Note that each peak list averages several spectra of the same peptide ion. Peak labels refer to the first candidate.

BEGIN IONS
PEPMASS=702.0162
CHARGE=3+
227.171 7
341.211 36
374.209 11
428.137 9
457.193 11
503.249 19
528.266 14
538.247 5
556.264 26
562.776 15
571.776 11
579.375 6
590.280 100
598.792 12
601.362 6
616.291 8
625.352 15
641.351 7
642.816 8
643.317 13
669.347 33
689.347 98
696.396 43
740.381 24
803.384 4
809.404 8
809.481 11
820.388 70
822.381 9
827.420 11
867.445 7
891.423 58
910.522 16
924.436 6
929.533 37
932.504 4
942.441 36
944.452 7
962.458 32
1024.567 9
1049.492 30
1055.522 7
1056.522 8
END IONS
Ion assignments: 374.209 -> y3 +AQR, 503.249 -> y4 +E, 590.280 -> y5 +S, 689.347 -> y6 +V, 820.388 -> y7 +M, 891.423 -> y8 +A, 962.458 -> y9 +A, 1049.492 -> y10 +S, 457.193 -> b6, 556.264 -> b7 +V, 669.347 -> b8 +L, 740.381 -> b9 +A, 827.420 -> b10 +S, 942.441 -> b11 +D, 1055.522 -> b12 +I, 944.452 -> y9-H2O, 809.404 -> b10-H2O, 924.436 -> b11-H2O, 528.266 -> a7, 641.351 -> a8, 1056.522 -> b12 13C
Matches:
1. AAAGADVLASDISAAMVSEAQR | near certain
Molecular formula: C86H146N26O33S
Calculated monoisotopic mass: 2103.0266 Da
Bond coverage: 14 of 21
Residues the ladder does not order: A1-D6, A20-R22

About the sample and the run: Sample from Zea mays. The data were collected using CID fragmentation.